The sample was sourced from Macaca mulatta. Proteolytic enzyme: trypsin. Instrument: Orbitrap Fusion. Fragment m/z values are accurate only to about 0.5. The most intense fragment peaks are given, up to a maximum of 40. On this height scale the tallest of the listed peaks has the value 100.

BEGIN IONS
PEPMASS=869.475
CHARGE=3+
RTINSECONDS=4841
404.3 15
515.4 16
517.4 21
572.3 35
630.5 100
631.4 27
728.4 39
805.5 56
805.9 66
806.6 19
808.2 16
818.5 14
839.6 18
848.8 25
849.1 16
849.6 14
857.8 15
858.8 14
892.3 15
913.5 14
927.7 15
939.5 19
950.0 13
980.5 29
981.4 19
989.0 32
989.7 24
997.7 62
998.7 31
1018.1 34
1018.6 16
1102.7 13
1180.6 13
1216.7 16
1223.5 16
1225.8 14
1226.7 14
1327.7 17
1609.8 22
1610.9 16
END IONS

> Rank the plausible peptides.
(+304.21)-VLIPAAQPGQFTVDHGVGPGADR
Confidence: 0.99

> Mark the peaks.
404.3 (b1); 515.4 (y5); 517.4 (b2); 572.3 (y6); 630.5 (b3); 631.4 (b3 13C); 728.4 (y8); 805.5 (y16^2+); 980.5 (y10); 981.4 (y10 13C); 989.0 (y20^2+); 997.7 (b7); 998.7 (b7 13C); 1018.1 (b17^2+); 1180.6 (y12); 1216.7 (b22^2+); 1327.7 (y13); 1609.8 (y16); 1610.9 (y16 13C)

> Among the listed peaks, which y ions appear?
y5, y6, y8, y10, y12, y13, y16 and y20.

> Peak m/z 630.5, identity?
m/z 630.5 is b3: the first 3 residues (VLI), charge 1+.

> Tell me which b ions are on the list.
b1, b2, b3, b7, b17 and b22.